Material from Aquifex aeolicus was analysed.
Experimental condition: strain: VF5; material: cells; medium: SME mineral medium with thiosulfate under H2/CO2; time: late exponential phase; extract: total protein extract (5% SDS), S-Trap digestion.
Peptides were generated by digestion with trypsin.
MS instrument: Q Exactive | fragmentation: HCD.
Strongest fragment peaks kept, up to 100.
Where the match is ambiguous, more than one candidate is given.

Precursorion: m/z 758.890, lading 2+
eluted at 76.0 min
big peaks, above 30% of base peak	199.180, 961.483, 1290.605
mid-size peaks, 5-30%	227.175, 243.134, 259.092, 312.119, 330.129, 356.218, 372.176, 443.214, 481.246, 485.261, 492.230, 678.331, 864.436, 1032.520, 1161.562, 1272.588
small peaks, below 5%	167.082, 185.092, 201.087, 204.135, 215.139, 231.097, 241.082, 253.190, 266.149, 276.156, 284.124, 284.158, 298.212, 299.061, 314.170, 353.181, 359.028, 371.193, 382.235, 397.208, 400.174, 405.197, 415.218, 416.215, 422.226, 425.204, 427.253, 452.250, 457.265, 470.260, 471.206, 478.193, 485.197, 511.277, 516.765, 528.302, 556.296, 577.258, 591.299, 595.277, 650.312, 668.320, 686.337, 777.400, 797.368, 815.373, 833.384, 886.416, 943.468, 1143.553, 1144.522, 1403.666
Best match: LIEEAPSVSVSEEK
Assignment confidence: near certain, 99%
Modifications: none
Calculated mass: 1515.7668 Da
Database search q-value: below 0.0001
Species: Aquifex aeolicus
Measured neutral mass: 1515.765 Da
Stretches of unproven order: E13-K14
Annotation: 276.156: y2 +EK; 405.197: y3 +E; 492.230: y4 +S; 591.299: y5 +V; 678.331: y6 +S; 777.400: y7 +V; 864.436: y8 +S; 961.483: y9 +P; 481.246: y9++; 1032.520: y10 +A; 516.765: y10++; 1161.562: y11 +E; 1290.605: y12 +E; 227.175: b2 +LI; 356.218: b3 +E; 485.261: b4 +E; 556.296: b5 +A; 943.468: y9-H2O; 1143.553: y11-H2O; 1272.588: y12-H2O; 199.180: a2; 457.265: a4; 528.302: a5; 167.082: internal PS-H2O; 185.092: internal PS; 201.087: internal EA; 215.139: internal IE-CO; 231.097: internal EE-CO; 241.082: internal EE-H2O; 243.134: internal IE; 259.092: internal EE; 266.149: internal PSV-H2O; 284.158: internal PSV; 312.119: internal EEA-H2O; 330.129: internal EEA; 371.193: internal PSVS; 372.176: internal IEE; 443.214: internal IEEA; 470.260: internal PSVSV